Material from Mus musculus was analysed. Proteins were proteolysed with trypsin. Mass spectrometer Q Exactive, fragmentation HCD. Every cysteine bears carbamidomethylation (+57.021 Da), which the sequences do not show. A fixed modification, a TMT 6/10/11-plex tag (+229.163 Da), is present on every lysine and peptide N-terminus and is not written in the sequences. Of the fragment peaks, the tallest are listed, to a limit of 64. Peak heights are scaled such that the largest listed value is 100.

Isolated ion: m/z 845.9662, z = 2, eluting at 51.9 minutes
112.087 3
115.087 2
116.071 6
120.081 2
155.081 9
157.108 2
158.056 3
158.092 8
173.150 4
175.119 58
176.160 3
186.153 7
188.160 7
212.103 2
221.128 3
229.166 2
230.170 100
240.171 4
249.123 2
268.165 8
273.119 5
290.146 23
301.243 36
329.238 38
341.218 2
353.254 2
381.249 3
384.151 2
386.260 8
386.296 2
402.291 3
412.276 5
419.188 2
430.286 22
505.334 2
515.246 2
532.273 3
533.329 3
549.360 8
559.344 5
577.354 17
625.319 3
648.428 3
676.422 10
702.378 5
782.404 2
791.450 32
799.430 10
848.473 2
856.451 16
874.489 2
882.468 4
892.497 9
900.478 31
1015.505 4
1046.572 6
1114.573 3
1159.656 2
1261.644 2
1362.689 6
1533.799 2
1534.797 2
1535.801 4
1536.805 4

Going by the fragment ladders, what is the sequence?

The neutral mass of the precursor (m/z 845.9662, 2+) is 1689.918 Da.

Start at 19.018 (water plus a proton) and follow the y series from the C-terminus:
y1 175.119: +156.101 = R
y2 290.146: +115.027 = perhaps D
y3 419.188: +129.042 = E
y4 532.273: +113.085 = L/I
y6 702.378: +170.105 = a gap, perhaps A + V, or G + L/I
y7 799.430: +97.052 = P
y8 900.478: +101.048 = T
y9 1015.505: +115.027 = D
y10 1114.573: +99.068 = V
y11 1261.644: +147.071 = F
y12 1362.689: +101.045 = T
Remaining mass between the last y ion and MH+: 328.24 = V with the terminal +229.16

b series read N-terminus first; origin at a proton (1.007):
b1 329.238: +328.231 = V with the terminal +229.16
b2 430.286: +101.048 = T
b3 577.354: +147.068 = F
b4 676.422: +99.068 = V
b5 791.450: +115.028 = D
b6 892.497: +101.047 = T
b8 1046.572: +154.075 = a gap, perhaps G + P
b9 1159.656: +113.084 = L/I

Across the two ladders, b 1046.572 to the complement of y 702.378: 57.02 = G

What the steps support is VTFVDTPGLLE[gap 115.027]R; they leave the rest open. I and L are not distinguished.

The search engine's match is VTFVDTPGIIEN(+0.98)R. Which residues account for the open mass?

N(+0.98) weighs 115.027, for the gap of 115.027.
Peptide mass: 1689.914 Da (calculated).

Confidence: confident
Ions assigned:
m/z 112.087: imm. R-NH3
m/z 120.081: imm. F
m/z 155.081: internal-PG
m/z 157.108: y1-H2O
m/z 158.092: y1-NH3
m/z 175.119: y1
m/z 221.128: internal-TF-CO
m/z 230.170: whole tag
m/z 249.123: internal-TF
m/z 268.165: internal-PGI
m/z 273.119: y2-NH3
m/z 290.146: y2
m/z 301.243: a1
m/z 329.238: b1
m/z 381.249: internal-PGII
m/z 402.291: a2
m/z 412.276: b2-H2O
m/z 419.188: y3
m/z 430.286: b2
m/z 515.246: y4-NH3
m/z 532.273: y4
m/z 549.360: a3
m/z 559.344: b3-H2O
m/z 577.354: b3
m/z 625.319: internal-PGIIEN(+0.98)
m/z 648.428: a4
m/z 676.422: b4
m/z 702.378: y6
m/z 782.404: y7-NH3
m/z 791.450: b5
m/z 799.430: y7
m/z 874.489: b6-H2O
m/z 882.468: y8-H2O
m/z 892.497: b6
m/z 900.478: y8
m/z 1015.505: y9
m/z 1046.572: b8
m/z 1114.573: y10
m/z 1159.656: b9
m/z 1261.644: y11
m/z 1362.689: y12